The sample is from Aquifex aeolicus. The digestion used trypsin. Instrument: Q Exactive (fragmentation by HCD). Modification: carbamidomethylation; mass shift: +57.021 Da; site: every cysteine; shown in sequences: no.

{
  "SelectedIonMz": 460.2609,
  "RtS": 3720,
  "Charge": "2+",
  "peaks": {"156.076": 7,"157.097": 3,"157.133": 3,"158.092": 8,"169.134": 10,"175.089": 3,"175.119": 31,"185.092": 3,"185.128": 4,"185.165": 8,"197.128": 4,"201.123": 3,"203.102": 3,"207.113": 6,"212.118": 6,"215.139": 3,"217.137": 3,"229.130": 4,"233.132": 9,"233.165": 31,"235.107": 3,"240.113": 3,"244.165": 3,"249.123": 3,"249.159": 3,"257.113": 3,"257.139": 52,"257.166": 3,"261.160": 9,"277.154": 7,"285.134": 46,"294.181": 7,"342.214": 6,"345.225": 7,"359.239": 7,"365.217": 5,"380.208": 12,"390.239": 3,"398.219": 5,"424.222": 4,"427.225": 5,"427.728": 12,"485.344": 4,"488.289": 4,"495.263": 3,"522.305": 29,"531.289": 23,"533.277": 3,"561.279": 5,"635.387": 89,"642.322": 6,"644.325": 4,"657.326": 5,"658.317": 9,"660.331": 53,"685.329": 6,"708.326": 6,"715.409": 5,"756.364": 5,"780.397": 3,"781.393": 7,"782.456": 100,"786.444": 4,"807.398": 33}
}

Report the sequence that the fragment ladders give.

The precursor appears at m/z 460.2609 with charge 2+; its neutral mass is 918.507 Da.

Reading the y ions from the C-terminus, with water plus a proton (19.018) as the start:
y1 175.119: +156.101 = R
y3 359.239: +184.120 = a gap, perhaps A + L/I
y4 522.305: +163.066 = Y
y5 635.387: +113.082 = L/I
y6 782.456: +147.069 = F
Intact peptide (MH+) less the final y ion: 137.06 = H

We read the b series from the N-terminus, starting from a proton (1.007):
b2 285.134: +284.127 = a gap, perhaps F + H
b3 398.219: +113.085 = L/I
b4 561.279: +163.060 = Y
Interval from the last b ion to the full peptide (MH+ less H2O): 340.22 = an unresolved gap

Combined: HFLY(184.120 Da)R. These steps give only the mass of each gap. Any L could be I.

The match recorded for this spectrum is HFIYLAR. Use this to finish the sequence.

LA weighs 184.121, for the gap of 184.120.
The whole peptide comes to 918.508 Da, against 918.507 measured.

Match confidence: 99%
Ions assigned:
157.133  int. LA-CO
158.092  y1-NH3
175.119  y1
185.128  int. LA
229.130  y2-NH3
233.165  int. FI-CO
249.159  int. IY-CO
257.139  a2
261.160  int. FI
277.154  int. IY
285.134  b2
342.214  y3-NH3
359.239  y3
380.208  b3-H2O
390.239  int. IYL
398.219  b3
424.222  int. FIY
522.305  y4
561.279  b4
635.387  y5
782.456  y6